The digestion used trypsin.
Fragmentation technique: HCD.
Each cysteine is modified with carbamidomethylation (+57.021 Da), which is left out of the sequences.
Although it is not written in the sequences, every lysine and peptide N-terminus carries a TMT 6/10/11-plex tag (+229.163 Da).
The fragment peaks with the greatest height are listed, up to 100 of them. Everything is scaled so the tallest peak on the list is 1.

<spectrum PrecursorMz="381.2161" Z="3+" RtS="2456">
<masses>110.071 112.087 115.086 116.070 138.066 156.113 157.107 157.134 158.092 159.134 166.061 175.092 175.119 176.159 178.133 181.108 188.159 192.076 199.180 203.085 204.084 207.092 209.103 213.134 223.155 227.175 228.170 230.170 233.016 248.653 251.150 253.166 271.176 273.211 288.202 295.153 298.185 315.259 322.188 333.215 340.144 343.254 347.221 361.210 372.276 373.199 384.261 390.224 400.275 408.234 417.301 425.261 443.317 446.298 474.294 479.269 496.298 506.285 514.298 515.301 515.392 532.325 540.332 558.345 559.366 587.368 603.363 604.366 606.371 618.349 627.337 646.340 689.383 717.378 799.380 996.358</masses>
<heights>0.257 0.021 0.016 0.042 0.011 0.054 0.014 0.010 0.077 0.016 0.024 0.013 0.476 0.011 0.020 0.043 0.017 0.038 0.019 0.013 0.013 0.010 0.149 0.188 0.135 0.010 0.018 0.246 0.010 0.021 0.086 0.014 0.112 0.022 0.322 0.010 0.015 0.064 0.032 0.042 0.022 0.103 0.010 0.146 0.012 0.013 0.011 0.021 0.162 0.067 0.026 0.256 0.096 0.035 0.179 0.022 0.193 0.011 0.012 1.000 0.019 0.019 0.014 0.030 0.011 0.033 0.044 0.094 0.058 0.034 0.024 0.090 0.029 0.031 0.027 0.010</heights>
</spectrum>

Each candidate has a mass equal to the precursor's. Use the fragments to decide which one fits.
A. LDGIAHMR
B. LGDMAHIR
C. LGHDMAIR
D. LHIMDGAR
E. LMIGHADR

Chosen: B (LGDMAHIR).

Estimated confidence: secure, 99%
Annotation: 110.07: imm(H); 112.09: imm(R-NH3); 157.11: y(1)-H2O+; 158.09: y(1)-NH3+; 175.12: y(1)+; 181.11: internal AH-CO; 203.09: internal MA; 209.10: internal AH; 213.13: y(3)++; 223.16: internal HI-CO; 230.17: intact tag; 248.65: y(4)++; 251.15: internal HI; 271.18: y(2)-NH3+; 288.20: y(2)+; 315.26: a(1)+; 322.19: internal AHI; 340.14: internal MAH; 343.25: b(1)+; 372.28: a(2)+; 400.28: b(2)+; 408.23: y(3)-NH3+; 425.26: y(3)+; 479.27: y(4)-NH3+; 496.30: y(4)+; 515.30: b(3)+; 618.35: a(4)+; 627.34: y(5)+; 646.34: b(4)+; 689.38: a(5)+; 717.38: b(5)+; 799.38: y(7)+